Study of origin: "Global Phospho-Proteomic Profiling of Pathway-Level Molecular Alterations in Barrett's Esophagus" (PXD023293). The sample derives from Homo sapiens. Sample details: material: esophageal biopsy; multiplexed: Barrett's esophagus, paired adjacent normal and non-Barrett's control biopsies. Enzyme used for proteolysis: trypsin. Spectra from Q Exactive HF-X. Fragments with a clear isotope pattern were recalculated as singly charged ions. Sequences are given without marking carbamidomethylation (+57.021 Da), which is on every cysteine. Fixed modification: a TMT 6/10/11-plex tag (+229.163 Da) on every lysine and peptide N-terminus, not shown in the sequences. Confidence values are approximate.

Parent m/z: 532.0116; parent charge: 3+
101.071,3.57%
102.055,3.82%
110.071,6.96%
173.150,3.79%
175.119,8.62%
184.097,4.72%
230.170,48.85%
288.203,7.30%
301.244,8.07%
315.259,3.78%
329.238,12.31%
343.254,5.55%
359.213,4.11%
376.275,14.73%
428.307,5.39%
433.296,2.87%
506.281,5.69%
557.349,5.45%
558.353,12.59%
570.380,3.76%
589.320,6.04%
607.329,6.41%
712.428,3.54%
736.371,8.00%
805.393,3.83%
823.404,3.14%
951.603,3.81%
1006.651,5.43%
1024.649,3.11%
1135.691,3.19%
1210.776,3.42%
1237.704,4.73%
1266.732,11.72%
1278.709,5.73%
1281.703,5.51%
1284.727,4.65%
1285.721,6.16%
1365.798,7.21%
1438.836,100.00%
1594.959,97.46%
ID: ILNPNKAPLR
Est. probability: 0.90
PTMs: only the fixed ones
Elemental formula: C67[13C]8H130N18[15N]2O17
Mass error: -0.1 ppm
Share of listed intensity explained: 17%
From protein: AP-1 complex subunit gamma-like 2 (AP1G2, O75843)
Precursor neutral mass: 1593.013 Da
Order taken from the database: L2-N3, P4-P8
Fragment matches: 175.119 = y1, 230.170 = tag ion, 288.203 = y2, 315.259 = a1, 343.254 = b1, 570.380 = b3, 1024.649 = y7